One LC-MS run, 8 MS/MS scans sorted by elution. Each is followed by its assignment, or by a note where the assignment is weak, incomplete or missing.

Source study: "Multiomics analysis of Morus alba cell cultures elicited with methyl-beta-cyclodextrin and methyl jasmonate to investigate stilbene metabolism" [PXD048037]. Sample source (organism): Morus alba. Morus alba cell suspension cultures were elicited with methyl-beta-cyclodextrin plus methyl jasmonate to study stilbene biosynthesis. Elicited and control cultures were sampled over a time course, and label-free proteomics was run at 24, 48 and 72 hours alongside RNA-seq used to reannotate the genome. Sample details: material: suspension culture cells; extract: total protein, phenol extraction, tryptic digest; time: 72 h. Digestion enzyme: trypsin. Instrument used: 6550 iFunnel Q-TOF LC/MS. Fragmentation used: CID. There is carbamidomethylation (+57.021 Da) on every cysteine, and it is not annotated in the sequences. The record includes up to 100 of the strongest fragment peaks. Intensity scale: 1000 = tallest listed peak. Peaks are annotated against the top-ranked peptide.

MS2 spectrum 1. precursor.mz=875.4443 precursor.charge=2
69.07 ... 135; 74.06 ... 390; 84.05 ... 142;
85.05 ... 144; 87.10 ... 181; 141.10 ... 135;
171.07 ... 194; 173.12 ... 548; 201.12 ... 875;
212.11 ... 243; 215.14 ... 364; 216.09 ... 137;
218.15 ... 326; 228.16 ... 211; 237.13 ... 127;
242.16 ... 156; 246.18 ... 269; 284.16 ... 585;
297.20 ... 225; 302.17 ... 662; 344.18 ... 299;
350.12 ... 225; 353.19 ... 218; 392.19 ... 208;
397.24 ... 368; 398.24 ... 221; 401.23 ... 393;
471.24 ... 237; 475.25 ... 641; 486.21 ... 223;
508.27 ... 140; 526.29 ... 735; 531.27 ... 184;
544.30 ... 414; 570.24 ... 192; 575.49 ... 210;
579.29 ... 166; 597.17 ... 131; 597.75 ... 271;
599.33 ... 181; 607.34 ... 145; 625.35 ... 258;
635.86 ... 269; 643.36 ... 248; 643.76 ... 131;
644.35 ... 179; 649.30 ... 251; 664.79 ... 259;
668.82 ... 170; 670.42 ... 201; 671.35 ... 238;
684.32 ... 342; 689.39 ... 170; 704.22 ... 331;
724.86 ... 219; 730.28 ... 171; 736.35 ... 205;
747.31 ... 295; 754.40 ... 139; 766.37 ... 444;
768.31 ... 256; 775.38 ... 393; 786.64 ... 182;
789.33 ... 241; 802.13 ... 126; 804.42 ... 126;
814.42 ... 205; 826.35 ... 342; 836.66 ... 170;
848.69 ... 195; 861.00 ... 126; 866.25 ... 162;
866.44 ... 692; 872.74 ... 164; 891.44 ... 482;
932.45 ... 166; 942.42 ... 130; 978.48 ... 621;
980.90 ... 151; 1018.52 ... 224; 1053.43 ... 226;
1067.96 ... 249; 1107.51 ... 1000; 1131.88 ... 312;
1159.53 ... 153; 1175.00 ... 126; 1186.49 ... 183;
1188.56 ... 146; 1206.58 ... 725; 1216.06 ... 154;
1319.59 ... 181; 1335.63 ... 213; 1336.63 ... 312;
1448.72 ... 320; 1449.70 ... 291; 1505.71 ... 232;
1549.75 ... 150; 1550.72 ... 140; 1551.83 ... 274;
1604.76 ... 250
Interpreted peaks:
- 246.18: y2
- 475.25: y4
- 689.39: y6
- 804.42: y7
- 891.44: y8
- 978.48: y9
- 1107.51: y10
- 1206.58: y11
- 1335.63: y12
- 1448.72: y13
- 724.86: y13++
- 215.14: b2
- 302.17: b3
- 544.30: b5
- 643.36: b6
- 1188.56: y11-H2O
- 284.16: b3-H2O
- 397.24: b4-H2O
- 526.29: b5-H2O
- 625.35: b6-H2O
- 754.40: b7-H2O
- 74.06: a1
- 866.44: prec-H2O++
- 1336.63: y12 M+1
Candidate sequences:
- TISLEVESSDTIDNVK - favoured, 75%
- another sequence or form - outside chance, 25%

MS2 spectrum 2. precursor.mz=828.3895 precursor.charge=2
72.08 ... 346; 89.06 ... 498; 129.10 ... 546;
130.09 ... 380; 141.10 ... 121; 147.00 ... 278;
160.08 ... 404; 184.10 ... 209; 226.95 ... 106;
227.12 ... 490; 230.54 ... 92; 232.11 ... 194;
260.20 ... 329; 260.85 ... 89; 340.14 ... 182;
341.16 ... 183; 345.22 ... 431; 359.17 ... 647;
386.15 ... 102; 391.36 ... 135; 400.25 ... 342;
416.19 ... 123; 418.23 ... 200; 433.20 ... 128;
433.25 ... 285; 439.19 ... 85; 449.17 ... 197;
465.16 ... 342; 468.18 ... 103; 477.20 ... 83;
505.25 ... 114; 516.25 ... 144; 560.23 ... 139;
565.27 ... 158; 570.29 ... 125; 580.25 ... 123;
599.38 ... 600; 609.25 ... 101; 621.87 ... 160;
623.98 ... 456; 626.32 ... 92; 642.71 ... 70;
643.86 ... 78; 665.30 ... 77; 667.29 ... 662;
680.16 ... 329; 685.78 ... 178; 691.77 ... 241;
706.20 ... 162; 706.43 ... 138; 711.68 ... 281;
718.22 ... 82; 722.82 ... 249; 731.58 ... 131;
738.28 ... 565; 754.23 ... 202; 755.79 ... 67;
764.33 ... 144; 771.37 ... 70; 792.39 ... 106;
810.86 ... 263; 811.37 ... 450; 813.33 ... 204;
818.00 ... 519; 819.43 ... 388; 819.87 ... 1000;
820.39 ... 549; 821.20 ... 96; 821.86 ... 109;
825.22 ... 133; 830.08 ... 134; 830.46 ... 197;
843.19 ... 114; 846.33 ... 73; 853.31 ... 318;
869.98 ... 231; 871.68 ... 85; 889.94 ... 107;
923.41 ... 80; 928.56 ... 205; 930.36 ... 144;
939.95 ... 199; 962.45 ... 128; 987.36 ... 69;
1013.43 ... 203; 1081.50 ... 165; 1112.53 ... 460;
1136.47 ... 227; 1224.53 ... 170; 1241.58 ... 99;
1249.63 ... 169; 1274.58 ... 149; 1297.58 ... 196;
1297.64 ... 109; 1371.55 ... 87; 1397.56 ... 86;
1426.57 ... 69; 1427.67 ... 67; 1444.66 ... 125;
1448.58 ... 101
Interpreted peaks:
- 260.20: y2
- 1112.53: y10
- 1297.58: y12
- 1444.66: y13
- 771.37: y14++
- 359.17: b3
- 416.19: b4
- 1224.53: b11
- 129.10: y1-H2O
- 130.09: y1-NH3
- 1427.67: y13-NH3
- 341.16: b3-H2O
- 819.87: prec-NH3++
- 72.08: immonium V
Candidate sequences:
- NPFGQVPAFEDGDLK with a sodium ion in place of a proton (+21.982 Da) (unlocalised) - probable, 90%

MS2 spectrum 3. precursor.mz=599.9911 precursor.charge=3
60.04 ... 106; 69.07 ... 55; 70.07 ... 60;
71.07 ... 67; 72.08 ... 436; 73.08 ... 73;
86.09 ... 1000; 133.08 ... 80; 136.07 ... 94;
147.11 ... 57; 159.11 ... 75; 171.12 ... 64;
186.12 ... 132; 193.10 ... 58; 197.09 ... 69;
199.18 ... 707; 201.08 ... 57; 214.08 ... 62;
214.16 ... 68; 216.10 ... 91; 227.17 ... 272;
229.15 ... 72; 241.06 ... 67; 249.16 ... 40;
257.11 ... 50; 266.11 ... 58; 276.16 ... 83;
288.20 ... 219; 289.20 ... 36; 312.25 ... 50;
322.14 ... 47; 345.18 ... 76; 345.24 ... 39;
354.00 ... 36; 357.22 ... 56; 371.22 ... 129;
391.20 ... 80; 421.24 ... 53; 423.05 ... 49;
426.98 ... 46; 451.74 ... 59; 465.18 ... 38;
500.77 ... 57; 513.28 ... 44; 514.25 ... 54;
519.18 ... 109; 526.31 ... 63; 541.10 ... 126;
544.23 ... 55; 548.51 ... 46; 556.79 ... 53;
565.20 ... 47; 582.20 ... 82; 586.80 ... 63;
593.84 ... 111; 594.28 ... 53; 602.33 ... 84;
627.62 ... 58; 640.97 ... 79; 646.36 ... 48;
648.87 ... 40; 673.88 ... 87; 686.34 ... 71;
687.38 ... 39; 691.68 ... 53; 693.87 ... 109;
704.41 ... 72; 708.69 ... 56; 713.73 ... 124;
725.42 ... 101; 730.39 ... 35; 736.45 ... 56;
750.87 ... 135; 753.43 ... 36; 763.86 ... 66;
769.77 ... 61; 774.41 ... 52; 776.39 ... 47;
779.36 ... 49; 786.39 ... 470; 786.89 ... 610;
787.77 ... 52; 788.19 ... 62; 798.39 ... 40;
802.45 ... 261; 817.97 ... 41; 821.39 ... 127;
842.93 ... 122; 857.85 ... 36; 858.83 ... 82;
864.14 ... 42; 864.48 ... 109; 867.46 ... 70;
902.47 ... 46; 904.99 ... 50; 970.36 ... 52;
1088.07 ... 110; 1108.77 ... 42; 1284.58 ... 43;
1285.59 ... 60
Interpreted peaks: no assignments
Candidate sequences: no reliable match

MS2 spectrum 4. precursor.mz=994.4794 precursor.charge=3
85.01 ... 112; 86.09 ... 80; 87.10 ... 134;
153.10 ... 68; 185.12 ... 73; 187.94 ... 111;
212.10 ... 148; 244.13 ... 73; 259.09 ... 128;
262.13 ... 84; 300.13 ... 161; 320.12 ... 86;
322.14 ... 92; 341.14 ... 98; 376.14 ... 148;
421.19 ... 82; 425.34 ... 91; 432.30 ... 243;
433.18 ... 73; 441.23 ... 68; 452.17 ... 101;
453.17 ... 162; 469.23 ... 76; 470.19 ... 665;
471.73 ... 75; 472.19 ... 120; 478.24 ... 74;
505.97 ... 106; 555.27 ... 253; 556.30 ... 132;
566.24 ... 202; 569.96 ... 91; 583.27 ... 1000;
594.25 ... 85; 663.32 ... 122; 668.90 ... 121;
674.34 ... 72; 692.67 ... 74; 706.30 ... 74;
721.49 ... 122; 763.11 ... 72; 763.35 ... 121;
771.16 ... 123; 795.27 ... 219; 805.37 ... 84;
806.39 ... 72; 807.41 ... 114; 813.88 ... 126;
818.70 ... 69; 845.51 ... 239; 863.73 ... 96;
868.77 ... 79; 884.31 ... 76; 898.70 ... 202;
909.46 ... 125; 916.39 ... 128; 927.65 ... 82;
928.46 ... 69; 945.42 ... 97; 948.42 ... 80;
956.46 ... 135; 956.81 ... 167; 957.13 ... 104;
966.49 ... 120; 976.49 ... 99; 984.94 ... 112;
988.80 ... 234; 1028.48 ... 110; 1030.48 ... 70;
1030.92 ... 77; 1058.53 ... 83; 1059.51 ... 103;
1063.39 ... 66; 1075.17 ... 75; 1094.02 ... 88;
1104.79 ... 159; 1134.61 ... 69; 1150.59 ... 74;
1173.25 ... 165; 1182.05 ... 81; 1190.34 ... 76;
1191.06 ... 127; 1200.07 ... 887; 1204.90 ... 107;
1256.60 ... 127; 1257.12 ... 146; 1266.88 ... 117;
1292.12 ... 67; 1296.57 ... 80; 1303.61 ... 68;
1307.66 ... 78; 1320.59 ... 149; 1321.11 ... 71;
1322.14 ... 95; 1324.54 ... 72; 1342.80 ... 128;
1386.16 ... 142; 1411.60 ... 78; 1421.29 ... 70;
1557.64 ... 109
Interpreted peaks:
- 262.13: y2
- 909.46: y8
- 663.32: y12++
- 1200.07: y22++
- 1256.60: y23++
- 1321.11: y24++
- 212.10: b2
- 341.14: b3
- 470.19: b4
- 583.27: b5
- 1557.64: b14
- 244.13: y2-H2O
- 1307.66: y12-H2O
- 956.46: y18-H2O++
- 1191.06: y22-H2O++
- 452.17: b4-H2O
- 453.17: b4-NH3
- 566.24: b5-NH3
- 555.27: a5
- 988.80: prec-NH3+++
- 86.09: immonium L/I
Candidate sequences:
- NPEEIPWGETGAD[Methyl]FVVESTGVFTDKDK - outside chance, 15%
- NPEEIPWGE[Methyl]TGADFVVESTGVFTDKDK - outside chance, 10%
- NPEEIPWGETGADFVVE[Methyl]STGVFTDKDK - outside chance, 5%
- another sequence or form - favoured, 70%
The peaks do not settle the modification site.

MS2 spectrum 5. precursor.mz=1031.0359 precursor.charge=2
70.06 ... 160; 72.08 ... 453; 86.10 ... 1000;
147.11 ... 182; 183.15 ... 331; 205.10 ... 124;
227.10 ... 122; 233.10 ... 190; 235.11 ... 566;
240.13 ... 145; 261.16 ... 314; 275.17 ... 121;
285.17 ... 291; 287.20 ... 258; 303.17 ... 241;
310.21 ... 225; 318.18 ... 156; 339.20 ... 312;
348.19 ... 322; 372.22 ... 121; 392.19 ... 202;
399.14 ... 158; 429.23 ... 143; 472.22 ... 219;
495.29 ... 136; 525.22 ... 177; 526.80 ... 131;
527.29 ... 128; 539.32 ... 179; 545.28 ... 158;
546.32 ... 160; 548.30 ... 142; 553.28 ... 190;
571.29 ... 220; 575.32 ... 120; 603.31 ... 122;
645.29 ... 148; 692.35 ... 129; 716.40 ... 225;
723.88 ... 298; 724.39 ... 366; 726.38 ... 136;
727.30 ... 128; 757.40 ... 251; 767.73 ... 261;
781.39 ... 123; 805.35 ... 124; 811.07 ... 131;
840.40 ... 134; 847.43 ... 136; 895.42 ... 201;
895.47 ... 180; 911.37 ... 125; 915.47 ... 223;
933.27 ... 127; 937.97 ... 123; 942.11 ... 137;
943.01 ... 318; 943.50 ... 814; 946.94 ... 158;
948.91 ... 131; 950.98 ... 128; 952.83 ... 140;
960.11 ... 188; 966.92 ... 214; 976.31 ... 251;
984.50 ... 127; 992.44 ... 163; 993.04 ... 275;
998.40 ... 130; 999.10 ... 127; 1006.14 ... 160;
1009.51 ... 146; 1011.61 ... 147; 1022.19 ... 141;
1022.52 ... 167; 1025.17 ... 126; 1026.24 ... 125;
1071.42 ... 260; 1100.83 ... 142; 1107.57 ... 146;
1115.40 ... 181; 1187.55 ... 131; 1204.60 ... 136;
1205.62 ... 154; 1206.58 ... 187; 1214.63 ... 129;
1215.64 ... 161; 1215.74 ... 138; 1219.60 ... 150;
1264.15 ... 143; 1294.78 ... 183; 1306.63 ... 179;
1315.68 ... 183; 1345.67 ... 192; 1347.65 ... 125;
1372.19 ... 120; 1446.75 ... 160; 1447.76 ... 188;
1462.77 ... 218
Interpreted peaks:
- 147.11: y1
- 275.17: y2
- 548.30: y5
- 1214.63: y11
- 1345.67: y12
- 205.10: b2
- 318.18: b3
- 603.31: b6
- 716.40: b7
- 847.43: b8
- 757.40: b14++
- 895.47: y8-H2O
- 575.32: a6
- 1022.52: prec-NH3++
- 72.08: immonium V
- 86.10: immonium L/I
- 1215.64: y11 M+1
Candidate sequences:
- FGIVEGLMTTVHS[Formyl]ITATQK - outside chance, 15%
- FGIVEGLMT[Formyl]TVHSITATQK - outside chance, 10%
- FGIVEGLMTT[Formyl]VHSITATQK - outside chance, 10%
- another sequence or form - favoured, 65%
The peaks do not settle the modification site.

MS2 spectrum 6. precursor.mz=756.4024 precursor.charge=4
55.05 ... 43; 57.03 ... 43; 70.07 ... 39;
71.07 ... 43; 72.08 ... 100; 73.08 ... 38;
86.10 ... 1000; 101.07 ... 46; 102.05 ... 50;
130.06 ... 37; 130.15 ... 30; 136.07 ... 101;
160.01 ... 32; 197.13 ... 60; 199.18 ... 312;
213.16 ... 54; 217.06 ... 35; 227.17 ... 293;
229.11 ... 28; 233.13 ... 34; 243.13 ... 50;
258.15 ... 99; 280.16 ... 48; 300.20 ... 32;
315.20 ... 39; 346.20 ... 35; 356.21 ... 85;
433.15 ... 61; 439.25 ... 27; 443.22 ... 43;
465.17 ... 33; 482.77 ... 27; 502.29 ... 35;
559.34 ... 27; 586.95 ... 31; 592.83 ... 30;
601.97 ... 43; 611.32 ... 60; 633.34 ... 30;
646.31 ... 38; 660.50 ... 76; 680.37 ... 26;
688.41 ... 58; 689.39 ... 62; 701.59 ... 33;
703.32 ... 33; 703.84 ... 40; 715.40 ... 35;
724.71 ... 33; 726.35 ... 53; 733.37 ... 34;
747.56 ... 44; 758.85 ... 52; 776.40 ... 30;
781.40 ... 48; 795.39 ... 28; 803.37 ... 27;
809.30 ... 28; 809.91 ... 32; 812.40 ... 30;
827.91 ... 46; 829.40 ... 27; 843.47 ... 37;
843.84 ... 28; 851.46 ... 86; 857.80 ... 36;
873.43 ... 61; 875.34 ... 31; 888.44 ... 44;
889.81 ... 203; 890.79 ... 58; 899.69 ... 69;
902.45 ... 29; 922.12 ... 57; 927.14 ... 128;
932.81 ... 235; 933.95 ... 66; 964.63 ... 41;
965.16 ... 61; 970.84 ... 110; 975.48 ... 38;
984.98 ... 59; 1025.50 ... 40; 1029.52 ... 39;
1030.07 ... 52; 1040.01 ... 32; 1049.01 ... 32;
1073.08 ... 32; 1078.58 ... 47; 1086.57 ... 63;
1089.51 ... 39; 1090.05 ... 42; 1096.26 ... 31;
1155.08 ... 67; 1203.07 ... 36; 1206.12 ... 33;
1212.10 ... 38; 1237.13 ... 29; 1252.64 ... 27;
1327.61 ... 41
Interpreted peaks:
- 502.29: y4
- 688.41: y6
- 851.46: y7
- 482.77: y8++
- 1078.58: y10
- 827.91: y15++
- 227.17: b2
- 356.21: b3
- 715.40: b6
- 258.15: y2-NH3
- 975.48: y18-NH3++
- 1040.01: y19-NH3++
- 199.18: a2
- 439.25: int(LEPV)
- 70.07: immonium P
- 72.08: immonium V
- 86.10: immonium L/I
- 136.07: immonium Y
Candidate sequences:
- LLEPVYLVEIQAPEQALGGIYSVLNQK and a calcium ion in place of two protons (+37.947 Da), position not fixed by the fragments - uncertain, 40%
- another sequence or form - uncertain, 60%

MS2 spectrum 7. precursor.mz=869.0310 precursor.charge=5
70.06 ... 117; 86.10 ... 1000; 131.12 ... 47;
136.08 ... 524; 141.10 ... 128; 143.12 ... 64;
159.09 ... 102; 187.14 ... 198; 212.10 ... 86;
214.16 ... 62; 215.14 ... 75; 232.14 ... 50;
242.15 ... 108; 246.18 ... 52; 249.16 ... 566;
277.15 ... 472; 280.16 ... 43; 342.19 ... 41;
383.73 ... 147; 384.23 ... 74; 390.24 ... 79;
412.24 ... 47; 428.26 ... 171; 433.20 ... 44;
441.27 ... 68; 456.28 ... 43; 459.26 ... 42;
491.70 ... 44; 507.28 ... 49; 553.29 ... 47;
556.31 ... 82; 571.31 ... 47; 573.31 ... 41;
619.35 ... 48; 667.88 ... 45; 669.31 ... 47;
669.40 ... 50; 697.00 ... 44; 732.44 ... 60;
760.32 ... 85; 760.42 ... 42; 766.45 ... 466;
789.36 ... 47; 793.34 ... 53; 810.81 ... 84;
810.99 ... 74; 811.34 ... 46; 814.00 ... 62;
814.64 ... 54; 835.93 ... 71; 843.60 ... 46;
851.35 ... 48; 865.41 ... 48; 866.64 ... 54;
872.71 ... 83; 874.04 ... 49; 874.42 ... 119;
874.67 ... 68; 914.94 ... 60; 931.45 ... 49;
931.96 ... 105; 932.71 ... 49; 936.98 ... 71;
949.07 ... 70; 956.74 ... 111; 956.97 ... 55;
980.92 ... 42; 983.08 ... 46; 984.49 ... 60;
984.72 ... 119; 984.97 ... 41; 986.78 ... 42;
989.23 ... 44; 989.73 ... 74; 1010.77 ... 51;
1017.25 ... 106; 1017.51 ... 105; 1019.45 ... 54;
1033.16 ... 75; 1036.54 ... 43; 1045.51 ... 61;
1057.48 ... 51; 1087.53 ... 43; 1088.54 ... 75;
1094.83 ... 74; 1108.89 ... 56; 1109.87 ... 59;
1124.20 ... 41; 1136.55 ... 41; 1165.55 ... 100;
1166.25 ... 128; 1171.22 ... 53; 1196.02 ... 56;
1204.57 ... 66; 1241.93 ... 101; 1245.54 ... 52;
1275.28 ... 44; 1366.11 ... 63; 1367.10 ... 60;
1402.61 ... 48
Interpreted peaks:
- 428.26: y4
- 556.31: y5
- 669.40: y6
- 766.45: y7
- 383.73: y7++
- 573.31: y10++
- 835.93: y14++
- 936.98: y16++
- 1165.55: y30+++
- 1275.28: y33+++
- 277.15: b2
- 390.24: b3
- 619.35: b5
- 732.44: b6
- 874.42: b15-NH3++
- 249.16: a2
- 865.41: prec-H2O^5
- 187.14: int(TL-CO)
- 215.14: int(TL)
- 456.28: int(IQTL)
- 70.06: immonium P
- 86.10: immonium L/I
- 136.08: immonium Y
Candidate sequences:
- LYIQTLDPADEDKFDFDILDTTTIWPEDLIPLQPVGR with a calcium ion in place of two protons (+37.947 Da); the site is not settled - uncertain, 40%
- another sequence or form - uncertain, 60%

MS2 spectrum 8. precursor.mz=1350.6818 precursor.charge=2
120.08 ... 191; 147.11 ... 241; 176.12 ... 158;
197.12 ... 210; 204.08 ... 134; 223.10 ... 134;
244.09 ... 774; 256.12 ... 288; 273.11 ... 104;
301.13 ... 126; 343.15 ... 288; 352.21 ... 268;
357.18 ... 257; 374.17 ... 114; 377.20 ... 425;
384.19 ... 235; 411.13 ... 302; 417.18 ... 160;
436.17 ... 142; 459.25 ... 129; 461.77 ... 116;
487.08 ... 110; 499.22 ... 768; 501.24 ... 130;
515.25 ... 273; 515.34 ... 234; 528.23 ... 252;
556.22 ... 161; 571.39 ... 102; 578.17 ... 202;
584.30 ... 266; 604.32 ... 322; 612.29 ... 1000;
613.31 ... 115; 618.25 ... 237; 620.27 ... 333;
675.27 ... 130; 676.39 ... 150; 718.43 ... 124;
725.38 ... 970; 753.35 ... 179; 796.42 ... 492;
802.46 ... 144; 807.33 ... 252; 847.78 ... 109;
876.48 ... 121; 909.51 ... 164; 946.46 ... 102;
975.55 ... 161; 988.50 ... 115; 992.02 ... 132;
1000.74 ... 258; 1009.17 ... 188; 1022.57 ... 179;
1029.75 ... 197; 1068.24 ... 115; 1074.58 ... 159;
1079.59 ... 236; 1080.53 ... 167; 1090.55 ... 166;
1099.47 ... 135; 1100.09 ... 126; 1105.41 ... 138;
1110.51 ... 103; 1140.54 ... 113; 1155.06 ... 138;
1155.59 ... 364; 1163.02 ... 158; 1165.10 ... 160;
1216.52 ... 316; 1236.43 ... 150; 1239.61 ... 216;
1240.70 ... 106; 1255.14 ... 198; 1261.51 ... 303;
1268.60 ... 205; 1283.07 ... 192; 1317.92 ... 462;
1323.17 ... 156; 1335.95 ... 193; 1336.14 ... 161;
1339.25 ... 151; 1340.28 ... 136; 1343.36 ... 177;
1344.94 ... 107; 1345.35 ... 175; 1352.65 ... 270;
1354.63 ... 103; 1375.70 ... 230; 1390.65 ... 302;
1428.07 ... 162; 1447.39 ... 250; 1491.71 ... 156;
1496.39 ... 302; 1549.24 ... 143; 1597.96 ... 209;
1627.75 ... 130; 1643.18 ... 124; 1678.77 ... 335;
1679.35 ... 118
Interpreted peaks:
- 802.46: y7
- 1375.70: y12
- 1678.77: y15
- 988.50: y18++
- 256.12: b2
- 384.19: b3
- 499.22: b4
- 612.29: b5
- 725.38: b6
- 796.42: b7
- 909.51: b8
- 1022.57: b9
- 1079.59: b10
- 1255.14: b23-NH3++
- 584.30: a5
- 417.18: int(LGMD)
Candidate sequences:
- [Formyl]-NLQDIIAILGMDELSEDDKLTVAR - uncertain, 40%
- another sequence or form - uncertain, 60%